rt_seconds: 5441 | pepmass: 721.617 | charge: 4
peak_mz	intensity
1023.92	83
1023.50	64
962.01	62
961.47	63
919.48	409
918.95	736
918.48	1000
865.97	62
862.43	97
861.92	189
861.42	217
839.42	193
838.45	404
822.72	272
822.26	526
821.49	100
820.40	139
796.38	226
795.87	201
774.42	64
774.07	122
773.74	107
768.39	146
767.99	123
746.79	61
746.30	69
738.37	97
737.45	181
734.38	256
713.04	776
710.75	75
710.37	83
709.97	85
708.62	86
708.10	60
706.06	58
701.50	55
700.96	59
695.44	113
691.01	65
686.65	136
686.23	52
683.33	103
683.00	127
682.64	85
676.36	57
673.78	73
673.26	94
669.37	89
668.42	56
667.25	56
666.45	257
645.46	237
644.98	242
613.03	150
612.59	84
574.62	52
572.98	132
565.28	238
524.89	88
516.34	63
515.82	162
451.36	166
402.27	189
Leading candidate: (tmtpro)-STWAAFEAHGEVMNPLTATYLNR
Estimated confidence: 99%
Modified residues: a TMTpro tag on the N-terminus
Molecular formula: C123[13C]7H196N32[15N]2O38S
Theoretical neutral mass: 2882.4346 Da
Intensity explained: 30%
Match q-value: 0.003
Protein match: Corrinoid adenosyltransferase (KY5_5498c, A0A291QG72)
Location: 141-163
Neutral mass: 2882.439 Da
Order taken from the database: S1-E11, P15-L16, L21-R23
Ion assignments: y3 at 402.27 | y9++ at 524.89 | y4 at 565.28 | y5 at 666.45 | y5 isotope at 667.25 | y6 at 737.45 | y6 isotope at 738.37 | b11++ at 746.30 | b12++ at 796.38 | y7 at 838.45 | y7 isotope at 839.42 | b13++ at 861.42 | b14++ at 918.48

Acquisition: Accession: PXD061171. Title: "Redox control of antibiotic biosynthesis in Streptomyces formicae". Sample source (organism): Streptomyces formicae. Protein digestion was performed with trypsin. The instrument in this experiment was Orbitrap Eclipse; ions were fragmented by CID. Expect fragment mass errors of up to 0.5 m/z.